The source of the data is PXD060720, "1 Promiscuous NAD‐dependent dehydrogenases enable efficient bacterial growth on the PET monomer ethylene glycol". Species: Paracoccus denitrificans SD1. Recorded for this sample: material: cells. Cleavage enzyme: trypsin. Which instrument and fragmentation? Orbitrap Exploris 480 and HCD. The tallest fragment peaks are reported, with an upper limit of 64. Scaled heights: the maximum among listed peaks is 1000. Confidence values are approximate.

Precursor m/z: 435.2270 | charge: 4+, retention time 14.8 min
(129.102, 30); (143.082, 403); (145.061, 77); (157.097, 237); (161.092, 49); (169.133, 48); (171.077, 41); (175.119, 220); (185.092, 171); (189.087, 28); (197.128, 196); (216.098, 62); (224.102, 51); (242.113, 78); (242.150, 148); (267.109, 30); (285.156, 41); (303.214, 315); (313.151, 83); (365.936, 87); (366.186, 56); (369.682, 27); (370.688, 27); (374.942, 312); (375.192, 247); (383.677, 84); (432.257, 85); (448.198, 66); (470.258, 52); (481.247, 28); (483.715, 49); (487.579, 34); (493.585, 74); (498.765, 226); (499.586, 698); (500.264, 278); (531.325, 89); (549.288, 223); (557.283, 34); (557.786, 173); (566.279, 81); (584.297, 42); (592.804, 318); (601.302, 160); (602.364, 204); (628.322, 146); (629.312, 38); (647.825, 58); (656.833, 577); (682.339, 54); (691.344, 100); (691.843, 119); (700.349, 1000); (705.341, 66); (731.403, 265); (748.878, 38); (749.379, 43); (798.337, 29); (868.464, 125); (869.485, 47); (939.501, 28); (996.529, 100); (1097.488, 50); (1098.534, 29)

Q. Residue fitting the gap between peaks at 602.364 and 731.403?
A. A difference of 129.039 is observed; it matches glutamate (E), residue mass 129.043.

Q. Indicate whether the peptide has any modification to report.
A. No, there is none to report.

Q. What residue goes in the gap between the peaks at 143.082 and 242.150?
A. That is a gap of 99.068, so it matches valine (V) (residue mass 99.068).

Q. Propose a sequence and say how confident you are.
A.
* AAVPSGASTGAHEAVEKR [very high]

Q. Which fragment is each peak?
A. 143.082 b_2, 145.061 internal-SG, 157.097 internal-PS-CO, 161.092 internal-ST-CO, 169.133 internal-VP-CO, 171.077 internal-ST-H2O, 175.119 y_1, 185.092 internal-PS, 189.087 internal-ST, 197.128 internal-VP, 216.098 internal-SGA, 224.102 internal-PSG-H2O, 242.113 internal-PSG, 242.150 b_3, 267.109 internal-HE, 303.214 y_2, 313.151 internal-PSGA, 374.942 y_15 4+, 375.192 y_15 4+ M+1, 432.257 y_3, 470.258 y_8 2+, 498.765 y_9 2+, 499.586 y_15 3+, 531.325 y_4, 549.288 y_10 2+, 584.297 y_11-NH3 2+, 592.804 y_11 2+, 602.364 y_5, 628.322 y_12 2+, 647.825 y_13-H2O 2+, 656.833 y_13 2+, 691.344 y_14-H2O 2+, 691.843 y_14-NH3 2+, 700.349 y_14 2+, 731.403 y_6, 748.878 y_15 2+, 749.379 y_15 2+ M+1, 868.464 y_7, 939.501 y_8, 996.529 y_9